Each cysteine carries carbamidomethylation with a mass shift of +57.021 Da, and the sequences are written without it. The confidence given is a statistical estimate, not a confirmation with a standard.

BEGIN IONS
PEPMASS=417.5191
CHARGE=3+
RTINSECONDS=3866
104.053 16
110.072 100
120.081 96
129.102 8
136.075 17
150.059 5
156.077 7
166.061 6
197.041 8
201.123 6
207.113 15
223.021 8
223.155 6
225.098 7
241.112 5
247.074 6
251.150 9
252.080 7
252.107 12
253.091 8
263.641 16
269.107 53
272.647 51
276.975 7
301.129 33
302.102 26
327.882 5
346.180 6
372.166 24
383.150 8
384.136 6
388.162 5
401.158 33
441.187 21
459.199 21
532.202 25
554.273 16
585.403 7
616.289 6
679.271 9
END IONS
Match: AYHSLFMHNM
Est. probability: 0.99
Other contenders: none in contention
Mods: none
Molecular formula: C56H79N15O14S2
Calculated mass: 1249.5372 Da
Error: -1.4 ppm
Matched intensity: 74%
Fragment matches: 104.053: immonium M; 110.072: immonium H; 120.081: immonium F; 136.075: immonium Y; 150.059: y1; 201.123: internal SL; 207.113: a2; 225.098: internal HS; 241.112: internal MH-28; 247.074: y2-17; 252.107: internal HN; 269.107: internal MH; 301.129: internal YH; 372.166: b3; 383.150: y3-18; 384.136: y3-17; 388.162: y6-17^2+; 401.158: y3; 441.187: b4-18; 459.199: b4; 532.202: y4; 554.273: b5-18; 679.271: y5

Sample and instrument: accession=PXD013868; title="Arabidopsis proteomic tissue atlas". Source species: Arabidopsis thaliana. Sample conditions: strain: Columbia-0; genotype: wild type. Proteins were digested with trypsin. Fragment spectra were generated by HCD and measured on Q Exactive HF.